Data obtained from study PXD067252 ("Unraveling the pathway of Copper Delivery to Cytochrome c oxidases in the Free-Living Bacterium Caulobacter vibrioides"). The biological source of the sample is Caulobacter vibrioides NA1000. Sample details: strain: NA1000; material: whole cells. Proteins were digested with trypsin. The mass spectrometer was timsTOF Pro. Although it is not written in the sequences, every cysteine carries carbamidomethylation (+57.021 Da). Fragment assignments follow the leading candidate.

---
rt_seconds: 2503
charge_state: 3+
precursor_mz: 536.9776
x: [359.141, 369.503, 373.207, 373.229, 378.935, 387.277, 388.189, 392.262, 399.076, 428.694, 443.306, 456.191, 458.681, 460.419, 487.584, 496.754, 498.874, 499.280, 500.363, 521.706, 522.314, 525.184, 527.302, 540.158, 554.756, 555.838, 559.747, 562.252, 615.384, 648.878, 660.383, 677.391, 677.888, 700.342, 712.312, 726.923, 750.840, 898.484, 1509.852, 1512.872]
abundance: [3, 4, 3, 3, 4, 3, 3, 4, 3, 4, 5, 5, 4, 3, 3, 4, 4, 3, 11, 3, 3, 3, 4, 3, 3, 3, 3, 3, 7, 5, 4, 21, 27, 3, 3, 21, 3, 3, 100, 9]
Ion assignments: 387.277: y3, 499.280: int VGWR, 500.363: y4, 555.838: y9^2, 615.384: y5, 648.878: y10^2, 677.391: y11^2, 677.888: y11^2+i, 726.923: y12^2, 1509.852: y13
Peptide candidates:
1. VGVGWRPIEDILVR	very high
Monoisotopic mass: 1607.9148 Da
Mass error: -2.4 ppm
Bonds covered: 8 of 13
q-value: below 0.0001
Source protein: TonB-dependent outer membrane receptor (CCNA_01695, A0A0H3C771)
Protein positions: 640-653
Organism: Caulobacter vibrioides
Precursor neutral mass: 1607.911 Da